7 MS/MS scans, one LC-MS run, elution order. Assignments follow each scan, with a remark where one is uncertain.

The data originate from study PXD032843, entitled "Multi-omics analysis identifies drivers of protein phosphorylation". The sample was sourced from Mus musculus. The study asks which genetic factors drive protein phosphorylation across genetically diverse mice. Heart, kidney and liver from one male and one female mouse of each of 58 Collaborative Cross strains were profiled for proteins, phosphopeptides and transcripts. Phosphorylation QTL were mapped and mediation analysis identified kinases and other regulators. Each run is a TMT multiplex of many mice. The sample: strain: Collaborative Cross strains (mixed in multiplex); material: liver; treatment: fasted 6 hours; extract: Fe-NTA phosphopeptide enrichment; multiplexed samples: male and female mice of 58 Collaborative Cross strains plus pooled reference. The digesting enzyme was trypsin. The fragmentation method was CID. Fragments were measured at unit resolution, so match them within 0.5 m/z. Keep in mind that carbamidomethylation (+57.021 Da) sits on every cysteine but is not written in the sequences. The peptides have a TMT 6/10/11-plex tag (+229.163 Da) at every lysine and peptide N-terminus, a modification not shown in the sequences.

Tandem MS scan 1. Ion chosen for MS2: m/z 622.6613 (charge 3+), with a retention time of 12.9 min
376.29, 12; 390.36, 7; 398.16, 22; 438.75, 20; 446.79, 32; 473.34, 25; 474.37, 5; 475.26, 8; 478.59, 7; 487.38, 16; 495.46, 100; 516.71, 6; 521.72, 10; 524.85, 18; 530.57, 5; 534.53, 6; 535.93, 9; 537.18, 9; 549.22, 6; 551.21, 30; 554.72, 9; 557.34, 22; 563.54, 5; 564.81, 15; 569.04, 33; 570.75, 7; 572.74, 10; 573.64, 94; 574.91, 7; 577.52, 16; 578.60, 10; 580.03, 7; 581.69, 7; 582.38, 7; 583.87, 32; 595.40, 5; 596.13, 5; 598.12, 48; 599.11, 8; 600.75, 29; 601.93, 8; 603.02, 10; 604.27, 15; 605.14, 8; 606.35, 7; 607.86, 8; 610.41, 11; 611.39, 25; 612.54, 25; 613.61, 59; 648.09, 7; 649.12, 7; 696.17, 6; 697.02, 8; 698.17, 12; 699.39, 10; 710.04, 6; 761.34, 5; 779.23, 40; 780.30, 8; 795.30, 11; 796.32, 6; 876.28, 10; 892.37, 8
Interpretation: SQHQS[Phospho]PPPPQPK, probability 0.90; else S[Phospho]QHQSPPPPQPK, probability 0.05
Modified residues: phosphorylation on S5
Calculated monoisotopic mass: 1864.9602 Da
Cleavages seen: 6 of 11
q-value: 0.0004
Precursor neutral mass: 1864.962 Da
Annotation (top candidate):
376.29, 12 <y1>; 390.36, 7 <b5-98^2>; 398.16, 22 <y5^2>; 438.75, 20 <b6-98^2>; 446.79, 32 <y6^2>; 473.34, 25 <y2>; 474.37, 5 <y2+i>; 475.26, 8 <none>; 478.59, 7 <none>; 487.38, 16 <none>; 495.46, 100 <y7^2>; 516.71, 6 <none>; 521.72, 10 <none>; 524.85, 18 <none>; 530.57, 5 <none>; 534.53, 6 <none>; 535.93, 9 <b8-98^2 or b7^2>; 537.18, 9 <none>; 549.22, 6 <none>; 551.21, 30 <none>; 554.72, 9 <none>; 557.34, 22 <none>; 563.54, 5 <none>; 564.81, 15 <none>; 569.04, 33 <none>; 570.75, 7 <none>; 572.74, 10 <none>; 573.64, 94 <none>; 574.91, 7 <none>; 577.52, 16 <none>; 578.60, 10 <none>; 580.03, 7 <none>; 581.69, 7 <none>; 582.38, 7 <b3>; 583.87, 32 <none>; 595.40, 5 <none>; 596.13, 5 <none>; 598.12, 48 <none>; 599.11, 8 <none>; 600.75, 29 <none>; 601.93, 8 <none>; 603.02, 10 <none>; 604.27, 15 <none>; 605.14, 8 <none>; 606.35, 7 <none>; 607.86, 8 <none>; 610.41, 11 <none>; 611.39, 25 <none>; 612.54, 25 <none>; 613.61, 59 <none>; 648.09, 7 <none>; 649.12, 7 <none>; 696.17, 6 <none>; 697.02, 8 <b11-98^2>; 698.17, 12 <none>; 699.39, 10 <none>; 710.04, 6 <none>; 761.34, 5 <none>; 779.23, 40 <b5-98>; 780.30, 8 <b5-98+i>; 795.30, 11 <y5>; 796.32, 6 <y5+i>; 876.28, 10 <none>; 892.37, 8 <y6>

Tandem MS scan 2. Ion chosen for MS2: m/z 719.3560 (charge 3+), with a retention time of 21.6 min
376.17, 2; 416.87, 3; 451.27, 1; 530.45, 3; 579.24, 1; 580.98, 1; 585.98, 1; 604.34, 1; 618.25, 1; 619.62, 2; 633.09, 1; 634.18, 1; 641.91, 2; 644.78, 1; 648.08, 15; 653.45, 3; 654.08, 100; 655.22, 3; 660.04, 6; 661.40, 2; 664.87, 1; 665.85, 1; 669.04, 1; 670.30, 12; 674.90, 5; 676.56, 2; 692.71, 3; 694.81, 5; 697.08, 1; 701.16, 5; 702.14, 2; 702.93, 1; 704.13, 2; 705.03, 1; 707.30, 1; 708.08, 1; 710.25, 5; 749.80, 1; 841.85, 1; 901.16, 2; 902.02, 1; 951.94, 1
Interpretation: S[Phospho]EEEQSSAS[Phospho]VKK, probability 0.40; else SEEEQS[Phospho]SAS[Phospho]VKK, probability 0.20; else S[Phospho]EEEQSS[Phospho]ASVKK, probability 0.15; else SEEEQS[Phospho]S[Phospho]ASVKK, probability 0.05
Precursor neutral mass: 2155.046 Da
Annotation (top candidate):
376.17, 2 <none>; 416.87, 3 <y3^2>; 451.27, 1 <none>; 530.45, 3 <none>; 579.24, 1 <none>; 580.98, 1 <none>; 585.98, 1 <none>; 604.34, 1 <none>; 618.25, 1 <none>; 619.62, 2 <none>; 633.09, 1 <none>; 634.18, 1 <none>; 641.91, 2 <none>; 644.78, 1 <none>; 648.08, 15 <none>; 653.45, 3 <none>; 654.08, 100 <b9-18^2>; 655.22, 3 <none>; 660.04, 6 <none>; 661.40, 2 <none>; 664.87, 1 <none>; 665.85, 1 <none>; 669.04, 1 <none>; 670.30, 12 <none>; 674.90, 5 <none>; 676.56, 2 <none>; 692.71, 3 <none>; 694.81, 5 <none>; 697.08, 1 <none>; 701.16, 5 <none>; 702.14, 2 <none>; 702.93, 1 <none>; 704.13, 2 <none>; 705.03, 1 <none>; 707.30, 1 <none>; 708.08, 1 <none>; 710.25, 5 <none>; 749.80, 1 <none>; 841.85, 1 <none>; 901.16, 2 <none>; 902.02, 1 <none>; 951.94, 1 <none>

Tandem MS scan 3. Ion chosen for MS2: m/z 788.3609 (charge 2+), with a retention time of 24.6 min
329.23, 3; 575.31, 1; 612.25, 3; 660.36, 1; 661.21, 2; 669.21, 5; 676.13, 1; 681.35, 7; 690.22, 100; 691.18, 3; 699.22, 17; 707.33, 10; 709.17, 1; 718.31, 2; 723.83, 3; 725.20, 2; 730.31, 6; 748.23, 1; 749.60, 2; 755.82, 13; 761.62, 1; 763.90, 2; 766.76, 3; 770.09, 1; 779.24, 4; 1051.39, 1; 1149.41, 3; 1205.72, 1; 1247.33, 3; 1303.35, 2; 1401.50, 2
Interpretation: VPS[Phospho]RQS[Phospho]LEDR, probability 0.99
Modified residues: phosphorylation on S3 and phosphorylation on S6
Calculated monoisotopic mass: 1574.7058 Da
Cleavages seen: 3 of 9
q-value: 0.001
Precursor neutral mass: 1574.707 Da
Annotation:
329.23, 3 <b1>; 575.31, 1 <none>; 612.25, 3 <none>; 660.36, 1 <none>; 661.21, 2 <none>; 669.21, 5 <none>; 676.13, 1 <none>; 681.35, 7 <y5-18>; 690.22, 100 <none>; 691.18, 3 <none>; 699.22, 17 <y5>; 707.33, 10 <none>; 709.17, 1 <none>; 718.31, 2 <none>; 723.83, 3 <none>; 725.20, 2 <none>; 730.31, 6 <none>; 748.23, 1 <none>; 749.60, 2 <none>; 755.82, 13 <none>; 761.62, 1 <none>; 763.90, 2 <none>; 766.76, 3 <none>; 770.09, 1 <none>; 779.24, 4 <none>; 1051.39, 1 <none>; 1149.41, 3 <y9-98>; 1205.72, 1 <none>; 1247.33, 3 <y9>; 1303.35, 2 <none>; 1401.50, 2 <b9>

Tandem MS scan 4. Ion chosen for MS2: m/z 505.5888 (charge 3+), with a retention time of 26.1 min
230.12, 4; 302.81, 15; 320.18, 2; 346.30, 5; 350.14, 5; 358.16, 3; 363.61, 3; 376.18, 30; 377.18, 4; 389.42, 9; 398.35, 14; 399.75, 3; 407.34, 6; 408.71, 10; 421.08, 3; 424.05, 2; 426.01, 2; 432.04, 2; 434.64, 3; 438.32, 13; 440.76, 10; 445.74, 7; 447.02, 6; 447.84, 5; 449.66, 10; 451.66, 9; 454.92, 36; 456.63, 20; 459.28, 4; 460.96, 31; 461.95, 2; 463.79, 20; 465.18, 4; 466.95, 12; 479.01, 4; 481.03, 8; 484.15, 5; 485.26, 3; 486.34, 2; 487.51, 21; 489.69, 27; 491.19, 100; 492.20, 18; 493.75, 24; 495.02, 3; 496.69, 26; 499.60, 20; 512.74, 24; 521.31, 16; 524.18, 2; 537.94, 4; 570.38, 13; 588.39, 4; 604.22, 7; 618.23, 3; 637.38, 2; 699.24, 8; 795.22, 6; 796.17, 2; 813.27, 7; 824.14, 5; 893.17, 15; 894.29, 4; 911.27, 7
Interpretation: QPS[Phospho]DSSIDK, probability 0.98
Modified residues: phosphorylation on S3
Calculated monoisotopic mass: 1513.7431 Da
Cleavages seen: 6 of 8
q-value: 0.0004
Precursor neutral mass: 1513.745 Da
Annotation:
230.12, 4 <none>; 302.81, 15 <y3^2>; 320.18, 2 <b4-98^2>; 346.30, 5 <none>; 350.14, 5 <none>; 358.16, 3 <none>; 363.61, 3 <b5-98^2>; 376.18, 30 <y1>; 377.18, 4 <y1+i>; 389.42, 9 <y5^2>; 398.35, 14 <none>; 399.75, 3 <none>; 407.34, 6 <none>; 408.71, 10 <none>; 421.08, 3 <none>; 424.05, 2 <none>; 426.01, 2 <none>; 432.04, 2 <none>; 434.64, 3 <none>; 438.32, 13 <none>; 440.76, 10 <none>; 445.74, 7 <none>; 447.02, 6 <none>; 447.84, 5 <none>; 449.66, 10 <none>; 451.66, 9 <none>; 454.92, 36 <b2>; 456.63, 20 <b6^2>; 459.28, 4 <none>; 460.96, 31 <none>; 461.95, 2 <none>; 463.79, 20 <b7-98^2>; 465.18, 4 <none>; 466.95, 12 <none>; 479.01, 4 <none>; 481.03, 8 <none>; 484.15, 5 <none>; 485.26, 3 <none>; 486.34, 2 <none>; 487.51, 21 <none>; 489.69, 27 <none>; 491.19, 100 <y2>; 492.20, 18 <y2+i>; 493.75, 24 <none>; 495.02, 3 <none>; 496.69, 26 <none>; 499.60, 20 <parent-18^3>; 512.74, 24 <b7^2>; 521.31, 16 <b8-98^2>; 524.18, 2 <b3-98>; 537.94, 4 <none>; 570.38, 13 <b8^2 or y8-18^2>; 588.39, 4 <none>; 604.22, 7 <y3>; 618.23, 3 <none>; 637.38, 2 <none>; 699.24, 8 <none>; 795.22, 6 <none>; 796.17, 2 <none>; 813.27, 7 <b6-98>; 824.14, 5 <b5>; 893.17, 15 <y6 or b6-18>; 894.29, 4 <none>; 911.27, 7 <b6>

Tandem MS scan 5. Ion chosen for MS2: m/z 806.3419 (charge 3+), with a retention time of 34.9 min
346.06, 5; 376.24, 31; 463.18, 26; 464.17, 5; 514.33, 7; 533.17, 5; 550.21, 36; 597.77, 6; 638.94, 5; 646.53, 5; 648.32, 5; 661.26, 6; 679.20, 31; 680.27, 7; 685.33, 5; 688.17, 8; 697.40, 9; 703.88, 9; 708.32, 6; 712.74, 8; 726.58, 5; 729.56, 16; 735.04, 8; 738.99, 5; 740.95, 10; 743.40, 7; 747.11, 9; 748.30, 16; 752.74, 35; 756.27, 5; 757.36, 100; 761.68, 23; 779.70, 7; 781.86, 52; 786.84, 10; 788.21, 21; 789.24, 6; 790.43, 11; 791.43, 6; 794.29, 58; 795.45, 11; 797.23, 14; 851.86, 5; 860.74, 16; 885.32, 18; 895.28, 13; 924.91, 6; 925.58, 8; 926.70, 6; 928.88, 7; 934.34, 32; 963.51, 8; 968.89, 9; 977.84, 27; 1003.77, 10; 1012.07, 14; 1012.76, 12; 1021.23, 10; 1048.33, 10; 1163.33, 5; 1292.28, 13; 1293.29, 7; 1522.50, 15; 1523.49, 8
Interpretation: AES[Phospho]CGSFDETESEESSK, probability 0.60; else AESCGS[Phospho]FDETESEESSK, probability 0.40
Precursor neutral mass: 2416.004 Da
Annotation (top candidate):
346.06, 5 <none>; 376.24, 31 <y1>; 463.18, 26 <y2>; 464.17, 5 <y2+i>; 514.33, 7 <none>; 533.17, 5 <none>; 550.21, 36 <y3>; 597.77, 6 <b9-98^2>; 638.94, 5 <none>; 646.53, 5 <b9^2>; 648.32, 5 <b10-98^2>; 661.26, 6 <y4-18>; 679.20, 31 <y4>; 680.27, 7 <y4+i>; 685.33, 5 <y10^2>; 688.17, 8 <b10-18^2>; 697.40, 9 <b10^2>; 703.88, 9 <none>; 708.32, 6 <none>; 712.74, 8 <b11-98^2>; 726.58, 5 <none>; 729.56, 16 <none>; 735.04, 8 <none>; 738.99, 5 <none>; 740.95, 10 <none>; 743.40, 7 <none>; 747.11, 9 <none>; 748.30, 16 <none>; 752.74, 35 <b11-18^2>; 756.27, 5 <b12-98^2>; 757.36, 100 <b4>; 761.68, 23 <b11^2>; 779.70, 7 <none>; 781.86, 52 <none>; 786.84, 10 <none>; 788.21, 21 <none>; 789.24, 6 <none>; 790.43, 11 <y5-18>; 791.43, 6 <y5-18+i>; 794.29, 58 <none>; 795.45, 11 <none>; 797.23, 14 <none>; 851.86, 5 <none>; 860.74, 16 <b13-18^2>; 885.32, 18 <b14-98^2>; 895.28, 13 <y6>; 924.91, 6 <none>; 925.58, 8 <none>; 926.70, 6 <none>; 928.88, 7 <b15-98^2>; 934.34, 32 <b14^2>; 963.51, 8 <none>; 968.89, 9 <b15-18^2>; 977.84, 27 <b15^2>; 1003.77, 10 <none>; 1012.07, 14 <none>; 1012.76, 12 <none>; 1021.23, 10 <b16^2>; 1048.33, 10 <b7>; 1163.33, 5 <b8>; 1292.28, 13 <b9>; 1293.29, 7 <b9+i>; 1522.50, 15 <b11>; 1523.49, 8 <b11+i>

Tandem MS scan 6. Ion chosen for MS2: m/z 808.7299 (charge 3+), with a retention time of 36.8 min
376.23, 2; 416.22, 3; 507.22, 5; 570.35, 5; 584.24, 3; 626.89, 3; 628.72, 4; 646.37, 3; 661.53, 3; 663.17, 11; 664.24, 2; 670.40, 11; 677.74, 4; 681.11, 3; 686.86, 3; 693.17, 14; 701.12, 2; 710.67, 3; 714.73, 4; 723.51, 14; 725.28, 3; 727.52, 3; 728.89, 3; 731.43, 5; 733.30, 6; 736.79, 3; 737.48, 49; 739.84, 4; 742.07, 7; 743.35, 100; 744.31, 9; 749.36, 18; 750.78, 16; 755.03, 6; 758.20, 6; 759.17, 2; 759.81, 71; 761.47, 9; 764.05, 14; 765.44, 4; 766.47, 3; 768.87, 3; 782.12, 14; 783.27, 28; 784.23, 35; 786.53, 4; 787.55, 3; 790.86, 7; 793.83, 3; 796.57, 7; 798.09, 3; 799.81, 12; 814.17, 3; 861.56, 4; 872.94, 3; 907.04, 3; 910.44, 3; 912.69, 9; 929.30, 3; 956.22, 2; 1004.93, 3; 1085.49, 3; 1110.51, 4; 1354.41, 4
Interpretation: HAS[Phospho]SS[Phospho]PESLKPTPAPGSR, probability 0.80; else HAS[Phospho]S[Phospho]SPESLKPTPAPGSR, probability 0.10
Precursor neutral mass: 2423.168 Da
Annotation (top candidate):
376.23, 2 <none>; 416.22, 3 <y4>; 507.22, 5 <b3-98>; 570.35, 5 <y9^2>; 584.24, 3 <y6>; 626.89, 3 <y10^2>; 628.72, 4 <none>; 646.37, 3 <none>; 661.53, 3 <none>; 663.17, 11 <y16^3>; 664.24, 2 <none>; 670.40, 11 <y11^2 or b14^3>; 677.74, 4 <none>; 681.11, 3 <none>; 686.86, 3 <none>; 693.17, 14 <none>; 701.12, 2 <none>; 710.67, 3 <none>; 714.73, 4 <none>; 723.51, 14 <none>; 725.28, 3 <none>; 727.52, 3 <none>; 728.89, 3 <none>; 731.43, 5 <none>; 733.30, 6 <none>; 736.79, 3 <none>; 737.48, 49 <none>; 739.84, 4 <none>; 742.07, 7 <none>; 743.35, 100 <none>; 744.31, 9 <none>; 749.36, 18 <none>; 750.78, 16 <b17^3>; 755.03, 6 <none>; 758.20, 6 <none>; 759.17, 2 <none>; 759.81, 71 <none>; 761.47, 9 <b5-98>; 764.05, 14 <none>; 765.44, 4 <y8-17>; 766.47, 3 <none>; 768.87, 3 <none>; 782.12, 14 <none>; 783.27, 28 <y13^2>; 784.23, 35 <none>; 786.53, 4 <none>; 787.55, 3 <none>; 790.86, 7 <none>; 793.83, 3 <none>; 796.57, 7 <none>; 798.09, 3 <none>; 799.81, 12 <none>; 814.17, 3 <none>; 861.56, 4 <none>; 872.94, 3 <none>; 907.04, 3 <none>; 910.44, 3 <y15^2>; 912.69, 9 <none>; 929.30, 3 <none>; 956.22, 2 <none>; 1004.93, 3 <none>; 1085.49, 3 <b7>; 1110.51, 4 <none>; 1354.41, 4 <none>

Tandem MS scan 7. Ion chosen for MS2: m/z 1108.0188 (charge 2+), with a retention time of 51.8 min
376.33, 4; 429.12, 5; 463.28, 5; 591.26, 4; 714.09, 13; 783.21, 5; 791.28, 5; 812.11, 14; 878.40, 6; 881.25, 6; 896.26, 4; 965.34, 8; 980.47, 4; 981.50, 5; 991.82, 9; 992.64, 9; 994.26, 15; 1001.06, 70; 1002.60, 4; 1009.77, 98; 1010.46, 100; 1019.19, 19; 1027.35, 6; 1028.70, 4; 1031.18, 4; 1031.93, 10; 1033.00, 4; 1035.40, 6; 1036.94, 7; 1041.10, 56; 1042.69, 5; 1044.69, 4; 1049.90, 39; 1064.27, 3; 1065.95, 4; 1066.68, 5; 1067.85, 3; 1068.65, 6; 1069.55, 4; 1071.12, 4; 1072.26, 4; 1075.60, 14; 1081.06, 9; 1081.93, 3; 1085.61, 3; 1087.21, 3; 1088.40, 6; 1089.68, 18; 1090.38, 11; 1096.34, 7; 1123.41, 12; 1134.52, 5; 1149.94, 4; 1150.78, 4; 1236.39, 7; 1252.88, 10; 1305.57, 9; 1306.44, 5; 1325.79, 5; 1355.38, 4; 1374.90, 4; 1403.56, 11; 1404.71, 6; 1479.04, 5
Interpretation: AQS[Phospho]TDS[Phospho]LGTSSSLQSK, probability 0.70; else AQST[Phospho]DS[Phospho]LGTSSSLQSK, probability 0.25
Precursor neutral mass: 2214.023 Da
Annotation (top candidate):
376.33, 4 <none>; 429.12, 5 <b2>; 463.28, 5 <none>; 591.26, 4 <y3>; 714.09, 13 <b5-98>; 783.21, 5 <none>; 791.28, 5 <y5>; 812.11, 14 <b5>; 878.40, 6 <y6>; 881.25, 6 <b6-98>; 896.26, 4 <none>; 965.34, 8 <y7>; 980.47, 4 <none>; 981.50, 5 <none>; 991.82, 9 <none>; 992.64, 9 <none>; 994.26, 15 <b7-98>; 1001.06, 70 <none>; 1002.60, 4 <none>; 1009.77, 98 <none>; 1010.46, 100 <none>; 1019.19, 19 <none>; 1027.35, 6 <none>; 1028.70, 4 <none>; 1031.18, 4 <none>; 1031.93, 10 <none>; 1033.00, 4 <none>; 1035.40, 6 <none>; 1036.94, 7 <none>; 1041.10, 56 <none>; 1042.69, 5 <none>; 1044.69, 4 <none>; 1049.90, 39 <none>; 1064.27, 3 <a7>; 1065.95, 4 <none>; 1066.68, 5 <none>; 1067.85, 3 <none>; 1068.65, 6 <none>; 1069.55, 4 <none>; 1071.12, 4 <none>; 1072.26, 4 <none>; 1075.60, 14 <none>; 1081.06, 9 <none>; 1081.93, 3 <none>; 1085.61, 3 <none>; 1087.21, 3 <none>; 1088.40, 6 <none>; 1089.68, 18 <none>; 1090.38, 11 <none>; 1096.34, 7 <none>; 1123.41, 12 <y9>; 1134.52, 5 <none>; 1149.94, 4 <none>; 1150.78, 4 <none>; 1236.39, 7 <none>; 1252.88, 10 <none>; 1305.57, 9 <y11-98>; 1306.44, 5 <y11-98+i>; 1325.79, 5 <none>; 1355.38, 4 <none>; 1374.90, 4 <none>; 1403.56, 11 <y11>; 1404.71, 6 <y11+i>; 1479.04, 5 <none>